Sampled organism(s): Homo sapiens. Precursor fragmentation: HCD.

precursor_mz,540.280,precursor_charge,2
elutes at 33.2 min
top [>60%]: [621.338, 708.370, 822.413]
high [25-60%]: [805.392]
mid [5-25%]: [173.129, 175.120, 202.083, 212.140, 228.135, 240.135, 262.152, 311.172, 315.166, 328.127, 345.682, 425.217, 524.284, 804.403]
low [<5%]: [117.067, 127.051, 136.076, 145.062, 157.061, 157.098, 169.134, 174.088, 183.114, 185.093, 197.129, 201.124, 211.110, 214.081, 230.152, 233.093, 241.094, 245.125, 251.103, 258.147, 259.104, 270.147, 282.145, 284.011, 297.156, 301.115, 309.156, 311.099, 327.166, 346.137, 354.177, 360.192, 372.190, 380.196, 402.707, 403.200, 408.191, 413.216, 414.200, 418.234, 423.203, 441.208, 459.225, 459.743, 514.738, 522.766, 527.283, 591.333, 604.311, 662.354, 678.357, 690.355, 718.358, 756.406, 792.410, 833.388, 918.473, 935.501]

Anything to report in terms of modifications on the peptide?
No, there is none to report.

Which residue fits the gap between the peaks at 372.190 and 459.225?
The distance between the peaks is 87.035, which fits the residue mass of serine (S), 87.032.

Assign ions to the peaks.
175.120	y1
262.152	y2
425.217	y3
524.284	y4
621.338	y5
311.172	y5^2
708.370	y6
822.413	y7
935.501	y8
145.062	b2
258.147	b3
372.190	b4
459.225	b5
245.125	y2-17
408.191	y3-17
604.311	y5-17
690.355	y6-18
345.682	y6-18^2
804.403	y7-18
805.392	y7-17
402.707	y7-18^2
403.200	y7-17^2
918.473	y8-17
459.743	y8-17^2
127.051	b2-18
240.135	b3-18
354.177	b4-18
441.208	b5-18
117.067	a2
230.152	a3
157.098	int. SP-28
169.134	int. PV-28
173.129	int. SI-28
174.088	int. NS-28
183.114	int. SI-18
185.093	int. SP
197.129	int. PV
201.124	int. SI
202.083	int. NS
228.135	int. IN
233.093	int. YS-18
251.103	int. YS
297.156	int. SIN-18
315.166	int. SIN
360.192	int. PVY
136.076	immonium Y

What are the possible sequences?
{"GSINSPVYSR": "99%"}

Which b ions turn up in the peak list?
b2, b3, b4 and b5.